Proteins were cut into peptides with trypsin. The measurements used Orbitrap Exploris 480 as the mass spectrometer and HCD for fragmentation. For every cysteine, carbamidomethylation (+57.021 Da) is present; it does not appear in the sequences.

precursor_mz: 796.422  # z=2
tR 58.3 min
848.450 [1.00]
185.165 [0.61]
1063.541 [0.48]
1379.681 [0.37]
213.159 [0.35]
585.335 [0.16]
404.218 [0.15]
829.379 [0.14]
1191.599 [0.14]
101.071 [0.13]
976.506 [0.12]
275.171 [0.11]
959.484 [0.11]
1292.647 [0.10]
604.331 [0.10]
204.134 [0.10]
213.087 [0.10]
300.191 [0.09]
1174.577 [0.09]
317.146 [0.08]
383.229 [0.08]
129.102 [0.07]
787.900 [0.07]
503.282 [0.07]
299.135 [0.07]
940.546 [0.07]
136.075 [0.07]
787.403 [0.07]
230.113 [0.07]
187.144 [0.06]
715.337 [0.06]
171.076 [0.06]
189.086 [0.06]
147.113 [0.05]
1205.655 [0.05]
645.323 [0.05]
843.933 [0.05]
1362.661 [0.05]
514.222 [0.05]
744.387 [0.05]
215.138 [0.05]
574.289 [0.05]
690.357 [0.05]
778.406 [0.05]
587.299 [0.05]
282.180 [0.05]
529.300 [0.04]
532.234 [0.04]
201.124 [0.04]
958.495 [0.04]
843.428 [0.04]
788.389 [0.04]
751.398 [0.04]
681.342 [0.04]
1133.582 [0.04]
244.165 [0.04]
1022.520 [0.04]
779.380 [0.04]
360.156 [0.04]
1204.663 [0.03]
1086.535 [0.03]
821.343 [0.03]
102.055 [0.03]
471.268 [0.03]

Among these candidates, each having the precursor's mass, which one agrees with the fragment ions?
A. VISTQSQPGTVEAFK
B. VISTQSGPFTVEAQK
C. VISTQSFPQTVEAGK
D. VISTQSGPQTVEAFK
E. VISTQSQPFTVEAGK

E. The matched b and y ions number 13 for A, 11 for B, 15 for C, 10 for D and 17 for E.

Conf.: very high
Interpreted peaks:
147.113  y1 +K
204.134  y2 +G
275.171  y3 +A
404.218  y4 +E
503.282  y5 +V
604.331  y6 +T
751.398  y7 +F
848.450  y8 +P
976.506  y9 +Q
1063.541  y10 +S
1191.599  y11 +Q
1292.647  y12 +T
1379.681  y13 +S
213.159  b2 +VI
300.191  b3 +S
529.300  b5 +TQ
744.387  b7 +SQ
129.102  y1-H2O
587.299  y6-NH3
958.495  y9-H2O
959.484  y9-NH3
1174.577  y11-NH3
1362.661  y13-NH3
681.342  y13-H2O++
282.180  b3-H2O
383.229  b4-H2O
185.165  a2
787.900  precursor-NH3++
171.076  int(ST-H2O)
189.086  int(ST)
201.124  int(IS)
230.113  int(TQ)
299.135  int(STQ-H2O)
317.146  int(STQ)
574.289  int(PFTVE)
645.323  int(PFTVEA)
101.071  Imm-Q
102.055  Imm-E
Probable second peptide in the scan: GIRGDSENPDSESDSISEVYTPTIQKEPK, charge 4, m/z 795.38; its peaks: y2 244.165, b7 715.337, b8 829.379, y8 940.546, y10 1204.663